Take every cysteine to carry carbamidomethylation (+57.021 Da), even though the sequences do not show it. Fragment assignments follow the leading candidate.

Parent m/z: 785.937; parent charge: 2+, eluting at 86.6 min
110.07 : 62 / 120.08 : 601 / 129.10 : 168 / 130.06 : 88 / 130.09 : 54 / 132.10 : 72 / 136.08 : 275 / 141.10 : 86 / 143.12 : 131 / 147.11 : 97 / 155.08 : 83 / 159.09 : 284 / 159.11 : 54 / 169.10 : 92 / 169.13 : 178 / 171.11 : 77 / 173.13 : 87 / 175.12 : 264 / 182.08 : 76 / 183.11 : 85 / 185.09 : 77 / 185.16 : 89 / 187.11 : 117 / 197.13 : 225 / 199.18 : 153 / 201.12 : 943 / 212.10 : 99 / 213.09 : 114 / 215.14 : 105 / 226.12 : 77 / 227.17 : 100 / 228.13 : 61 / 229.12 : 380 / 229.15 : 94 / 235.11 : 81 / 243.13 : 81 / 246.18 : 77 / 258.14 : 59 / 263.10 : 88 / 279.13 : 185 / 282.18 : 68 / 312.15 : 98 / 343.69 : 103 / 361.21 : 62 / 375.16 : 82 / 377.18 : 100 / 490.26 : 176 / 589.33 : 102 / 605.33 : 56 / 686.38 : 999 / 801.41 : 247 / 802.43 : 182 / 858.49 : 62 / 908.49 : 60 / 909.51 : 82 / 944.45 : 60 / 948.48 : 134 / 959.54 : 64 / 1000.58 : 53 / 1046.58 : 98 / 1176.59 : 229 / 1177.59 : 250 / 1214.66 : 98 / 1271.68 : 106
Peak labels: y1 +K (147.11); y2 +V (246.18); y3 +D (361.21); y8 (858.49); y9 +T (959.54); y12 +PAS (1214.66); y13 +G (1271.68); b2 +VS (187.11); y1-H2O (129.10); y1-NH3 (130.09); y2-NH3 (229.15); b2-H2O (169.10); b3-H2O (282.18); a2 (159.11)
Assignment: VSIGPASTGLVEVDVK
Conf.: probable, 90%
Elemental formula: C69H119N17O24 | Bond coverage: 8 of 15 | Measured neutral mass: 1569.859 Da

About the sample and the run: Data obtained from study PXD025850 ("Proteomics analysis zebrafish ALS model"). The sample derives from Danio rerio. Digestion enzyme: trypsin. Acquisition instrument: Q Exactive.